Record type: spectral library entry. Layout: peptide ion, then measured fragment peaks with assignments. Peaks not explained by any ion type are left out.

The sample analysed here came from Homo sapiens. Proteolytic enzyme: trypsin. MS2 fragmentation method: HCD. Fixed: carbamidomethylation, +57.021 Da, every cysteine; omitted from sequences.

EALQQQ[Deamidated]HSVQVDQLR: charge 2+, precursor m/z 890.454
[158.09,0.10] <y1-NH3>
[173.09,0.13] <a2>
[175.12,0.46] <y1>
[183.08,0.15] <b2-H2O>
[201.09,0.31] <b2>
[242.15,0.35] <int. LQ>
[257.13,0.19] <int. QQ>
[258.11,0.11] <int. QQ[Deamidated]>
[288.20,0.54] <y2>
[296.16,0.29] <b3-H2O>
[314.17,0.12] <b3>
[370.21,0.10] <int. LQQ>
[399.24,0.16] <y3-NH3>
[416.26,1.00] <y3>
[424.22,0.16] <b4-H2O>
[442.23,0.17] <b4>
[531.29,0.35] <y4>
[552.28,0.21] <b5-H2O>
[553.27,0.12] <b5-NH3>
[570.29,0.12] <b5>
[630.36,0.26] <y5>
[660.84,0.21] <y11-H2O²⁺>
[681.33,0.12] <b6-H2O>
[724.87,0.14] <y12-H2O²⁺>
[725.36,0.35] <y12-NH3²⁺>
[741.40,0.18] <y6-NH3>
[758.42,0.53] <y6>
[790.41,0.28] <y13²⁺>
[818.39,0.16] <b7-H2O>
[825.93,0.09] <y14²⁺>
[836.40,0.13] <b7>
[857.49,0.36] <y7>
[881.45,0.62] <precursor-H2O²⁺>
[905.42,0.18] <b8-H2O>
[906.41,0.14] <b8-NH3>
[923.43,0.14] <b8>
[927.49,0.10] <y8-NH3>
[944.52,0.94] <y8>
[1004.49,0.16] <b9-H2O>
[1081.58,0.95] <y9>
[1192.62,0.21] <y10-H2O>
[1193.60,0.28] <y10-NH3>
[1210.62,0.57] <y10>
[1320.67,0.12] <y11-H2O>
[1321.66,0.21] <y11-NH3>
[1338.69,0.32] <y11>
[1364.66,0.09] <b12>
Posterior probability: 95%

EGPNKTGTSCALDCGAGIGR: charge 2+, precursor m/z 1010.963
[127.09,0.02] <int. GP-CO>
[155.08,0.03] <int. GP>
[175.12,0.06] <y1>
[212.10,0.09] <int. PN>
[232.14,0.16] <y2>
[266.11,0.03] <b3-H2O>
[340.20,0.10] <int. PNK>
[345.22,0.02] <y3>
[380.16,0.07] <b4-H2O>
[397.22,0.03] <int. GPNK>
[398.17,0.03] <b4>
[402.24,0.09] <y4>
[473.28,0.03] <y5>
[508.25,0.05] <b5-H2O>
[509.23,0.04] <b5-NH3>
[526.26,0.06] <b5>
[530.30,0.07] <y6>
[609.30,0.13] <b6-H2O>
[627.31,0.11] <b6>
[684.33,0.04] <b7>
[690.33,0.45] <y7>
[785.38,0.05] <b8>
[805.36,0.10] <y8>
[812.38,0.08] <y16²⁺>
[872.41,0.03] <b9>
[909.42,0.04] <y18-NH3²⁺>
[917.93,0.18] <y18²⁺>
[937.44,0.02] <y19-H2O²⁺>
[937.93,0.03] <y19-NH3²⁺>
[946.44,0.20] <y19²⁺>
[989.49,0.08] <y10>
[1001.96,1.00] <precursor-H2O²⁺>
[1149.51,0.08] <y11>
[1216.56,0.03] <b12>
[1236.54,0.14] <y12>
[1313.57,0.06] <b13-H2O>
[1331.59,0.10] <b13>
[1337.59,0.07] <y13>
[1394.61,0.27] <y14>
[1495.66,0.30] <y15>
Posterior probability: 99%